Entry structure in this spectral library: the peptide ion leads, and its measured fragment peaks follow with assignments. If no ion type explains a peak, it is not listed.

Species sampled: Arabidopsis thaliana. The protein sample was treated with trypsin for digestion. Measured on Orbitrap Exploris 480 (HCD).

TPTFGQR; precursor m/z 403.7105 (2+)
120.081:7 <imm F>
158.093:4 <y1-NH3>
171.113:40 <a2>
175.119:68 <y1>
181.098:6 <b2-H2O>
186.088:3 <GQ internal>
199.108:29 <b2>
254.138:3 <y4++>
282.145:3 <b3-H2O>
286.152:6 <y2-NH3>
295.657:3 <y5-H2O++>
300.156:2 <b3>
343.174:4 <y3-NH3>
353.188:45 <y6++>
360.200:35 <y3>
490.242:4 <y4-NH3>
507.269:61 <y4>
590.308:7 <y5-H2O>
608.317:100 <y5>
705.370:20 <y6>
Est. probability: 99%